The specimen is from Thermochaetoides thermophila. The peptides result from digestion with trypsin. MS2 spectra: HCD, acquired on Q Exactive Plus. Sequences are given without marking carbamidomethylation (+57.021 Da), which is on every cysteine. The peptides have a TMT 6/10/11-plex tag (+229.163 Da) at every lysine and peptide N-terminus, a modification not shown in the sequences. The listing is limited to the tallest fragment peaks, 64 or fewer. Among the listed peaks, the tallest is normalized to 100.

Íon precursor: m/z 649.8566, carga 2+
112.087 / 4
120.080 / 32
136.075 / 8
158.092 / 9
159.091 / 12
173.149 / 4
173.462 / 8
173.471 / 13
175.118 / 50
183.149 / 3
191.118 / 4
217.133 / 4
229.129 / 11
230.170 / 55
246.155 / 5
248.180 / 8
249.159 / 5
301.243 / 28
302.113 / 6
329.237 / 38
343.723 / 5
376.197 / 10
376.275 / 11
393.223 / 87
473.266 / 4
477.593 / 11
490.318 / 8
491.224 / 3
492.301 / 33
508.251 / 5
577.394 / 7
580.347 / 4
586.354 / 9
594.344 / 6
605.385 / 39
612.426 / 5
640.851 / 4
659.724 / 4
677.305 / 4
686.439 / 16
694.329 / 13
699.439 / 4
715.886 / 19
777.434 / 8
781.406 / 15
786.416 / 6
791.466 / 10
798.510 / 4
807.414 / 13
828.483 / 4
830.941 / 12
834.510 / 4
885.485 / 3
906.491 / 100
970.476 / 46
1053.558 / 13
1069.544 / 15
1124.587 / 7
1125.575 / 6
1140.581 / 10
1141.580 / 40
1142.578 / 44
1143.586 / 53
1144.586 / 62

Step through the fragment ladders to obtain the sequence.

A precursor at m/z 649.8566 with charge 2+ means a neutral mass of 1297.699 Da.

For the y series, read from the C-terminus and start from water plus a proton (19.018):
y1 175.118: +156.100 = R
y2 246.155: +71.037 = A
y3 393.223: +147.068 = F
y4 508.251: +115.028 = D
y5 694.329: +186.078 = W
y6 807.414: +113.085 = L/I
y7 970.476: +163.062 = Y
Spacing between the final y ion and MH+: 328.23 = V with the terminal +229.16

The b ladder begins at 1.007 (a proton) and is read from the N-terminus:
b1 329.237: +328.230 = V with the terminal +229.16
b2 492.301: +163.064 = Y
b3 605.385: +113.084 = L/I
b4 791.466: +186.081 = W
b5 906.491: +115.025 = D
b6 1053.558: +147.067 = F
b7 1124.587: +71.029 = A
Delta mass, final b ion to full peptide (MH+ minus water): 156.11 = R

The matched sequence, VYIWDFAR, has a theoretical mass of 1297.702 Da. The masses do not tell L from I, so that choice is not read from the ladders.

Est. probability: 99%
Matched peaks: 175.118 y1, 246.155 y2, 393.223 y3, 508.251 y4, 694.329 y5, 807.414 y6, 970.476 y7, 329.237 b1, 492.301 b2, 605.385 b3, 791.466 b4, 906.491 b5, 1053.558 b6, 1124.587 b7, 158.092 y1-NH3, 229.129 y2-NH3, 376.197 y3-NH3, 491.224 y4-NH3, 677.305 y5-NH3, 301.243 a1, 577.394 a3, 640.851 parent-H2O++, 302.113 internal-WD, 112.087 R-NH3 immonium, 120.080 F immonium, 136.075 Y immonium, 159.091 W immonium, 230.170 cleaved tag